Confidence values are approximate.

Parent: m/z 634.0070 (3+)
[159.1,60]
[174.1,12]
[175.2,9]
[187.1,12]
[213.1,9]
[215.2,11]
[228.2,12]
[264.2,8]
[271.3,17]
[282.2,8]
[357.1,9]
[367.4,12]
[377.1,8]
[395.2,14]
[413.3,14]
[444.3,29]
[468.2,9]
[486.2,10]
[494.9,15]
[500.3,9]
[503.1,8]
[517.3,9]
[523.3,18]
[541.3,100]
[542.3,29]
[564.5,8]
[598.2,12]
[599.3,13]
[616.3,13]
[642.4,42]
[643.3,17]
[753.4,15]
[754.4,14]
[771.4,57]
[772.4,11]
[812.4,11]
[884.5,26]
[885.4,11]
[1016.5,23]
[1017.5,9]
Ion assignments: y3(2+) +SIK (174.1); y4 +P (444.3); y5 +P (541.3); y5(2+) (271.3); y6 +T (642.4); y7 +E (771.4); y8 +I (884.5); b2 +VK (228.2); b3 +E (357.1); b4 +E (486.2); b5 +I (599.3); b9 (1016.5); y5-H2O (523.3); y7-H2O (753.4); y7-H2O(2+) (377.1); b4-H2O (468.2); imm. W (159.1); y5 13C (542.3); y6 13C (643.3); y8 13C (885.4); b9 13C (1017.5)
Assignment: VKEEIGSSWIETPPSIK [very strong, 99%]
Monoisotopic mass: 1898.9989 Da; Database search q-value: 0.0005; Neutral mass: 1898.999 Da; Stretches of unproven order: V1-K2, G6-W9, S15-K17

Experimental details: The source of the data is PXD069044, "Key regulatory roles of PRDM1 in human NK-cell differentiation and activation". This one is from Homo sapiens. Experimental condition: material: primary NK cells; treatment: feeder cell co-culture; time: 7 days. The sample was digested using trypsin. The spectra come from Orbitrap Fusion Lumos, and fragmentation was by HCD. Expect fragment mass errors of up to 0.5 m/z.